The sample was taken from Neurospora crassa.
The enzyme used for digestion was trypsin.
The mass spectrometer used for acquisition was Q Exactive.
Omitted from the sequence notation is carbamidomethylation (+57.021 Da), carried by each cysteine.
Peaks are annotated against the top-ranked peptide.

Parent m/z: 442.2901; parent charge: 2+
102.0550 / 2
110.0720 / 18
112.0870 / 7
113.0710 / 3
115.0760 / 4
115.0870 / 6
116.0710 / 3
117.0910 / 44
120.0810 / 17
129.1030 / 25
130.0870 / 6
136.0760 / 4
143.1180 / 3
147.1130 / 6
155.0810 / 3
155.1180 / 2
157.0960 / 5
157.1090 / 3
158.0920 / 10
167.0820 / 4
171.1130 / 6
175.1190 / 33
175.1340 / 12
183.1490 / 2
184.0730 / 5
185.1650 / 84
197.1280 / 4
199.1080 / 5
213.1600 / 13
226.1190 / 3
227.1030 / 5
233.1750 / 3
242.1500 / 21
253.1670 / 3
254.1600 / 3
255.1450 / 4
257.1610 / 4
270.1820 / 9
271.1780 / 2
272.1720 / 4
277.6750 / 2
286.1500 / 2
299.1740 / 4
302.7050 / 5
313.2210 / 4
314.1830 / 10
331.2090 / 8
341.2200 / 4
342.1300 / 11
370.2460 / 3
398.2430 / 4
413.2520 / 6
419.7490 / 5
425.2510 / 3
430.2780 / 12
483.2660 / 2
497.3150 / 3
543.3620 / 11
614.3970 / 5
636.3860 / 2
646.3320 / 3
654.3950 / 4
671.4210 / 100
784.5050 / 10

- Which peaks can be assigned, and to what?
  175.1190 [y1 +R]; 331.2090 [y3 +GV]; 430.2780 [y4 +V]; 543.3620 [y5 +L]; 614.3970 [y6 +A]; 671.4210 [y7 +G]; 784.5050 [y8 +I]; 213.1600 [b2 +VI]; 270.1820 [b3 +G]; 341.2200 [b4 +A]; 157.1090 [y1-H2O]; 158.0920 [y1-NH3]; 257.1610 [y2-NH3]; 314.1830 [y3-NH3]; 413.2520 [y4-NH3]; 654.3950 [y7-NH3]; 185.1650 [a2]; 313.2210 [a4]; 129.1030 [int(VG-CO)]; 143.1180 [int(IG-CO)]; 157.0960 [int(VG)]; 171.1130 [int(IG)]; 242.1500 [int(IGA)]; 112.0870 [imm(R-NH3)]

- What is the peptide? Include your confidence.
  VIGALVGVR - 99%